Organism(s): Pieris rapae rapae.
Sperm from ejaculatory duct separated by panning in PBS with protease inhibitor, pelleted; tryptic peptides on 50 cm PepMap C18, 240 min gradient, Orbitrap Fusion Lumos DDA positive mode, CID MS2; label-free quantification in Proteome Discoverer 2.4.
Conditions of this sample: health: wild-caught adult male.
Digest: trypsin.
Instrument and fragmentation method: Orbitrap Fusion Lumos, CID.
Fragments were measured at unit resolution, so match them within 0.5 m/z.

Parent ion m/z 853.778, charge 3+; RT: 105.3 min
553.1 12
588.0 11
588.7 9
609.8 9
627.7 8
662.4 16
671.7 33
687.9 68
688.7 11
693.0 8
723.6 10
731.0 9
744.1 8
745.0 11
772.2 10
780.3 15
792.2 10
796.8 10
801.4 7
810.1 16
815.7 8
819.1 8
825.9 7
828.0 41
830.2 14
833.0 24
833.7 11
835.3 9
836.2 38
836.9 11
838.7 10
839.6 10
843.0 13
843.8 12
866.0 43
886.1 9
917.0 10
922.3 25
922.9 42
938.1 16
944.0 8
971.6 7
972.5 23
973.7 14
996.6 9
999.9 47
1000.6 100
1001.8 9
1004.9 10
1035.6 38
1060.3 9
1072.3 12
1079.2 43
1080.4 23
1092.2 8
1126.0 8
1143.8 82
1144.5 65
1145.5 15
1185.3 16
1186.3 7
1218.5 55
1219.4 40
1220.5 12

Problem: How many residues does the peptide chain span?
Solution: Length: 23 residues.

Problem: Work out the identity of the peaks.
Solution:
1218.5,y11
609.8,y11^2+
687.9,y12^2+ +R
801.4,y14^2+ +LL
866.0,y15^2+ +E
922.3,y16^2+ +L
971.6,y17^2+ +V
999.9,y18^2+ +G
1035.6,y19^2+ +A
1079.2,y20^2+ +S
830.2,b8
671.7,b12^2+
833.0,b15^2+ +PLL
1143.8,y21^2+ or b21^2+
1219.4,y11 M+1

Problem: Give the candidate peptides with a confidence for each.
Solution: C[Carbamidomethyl]LESAGVLELLRPLLSDAC[Carbamidomethyl]STVR
Probability correct: 0.99

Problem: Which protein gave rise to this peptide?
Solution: Sperm-associated antigen 6 (PIBRA_LOCUS5566, A0A9P0TAW0, Pieris brassicae), residues 13 to 35 (other genes whose proteins hold it: 2).

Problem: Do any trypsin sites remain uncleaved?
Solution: No missed cleavages.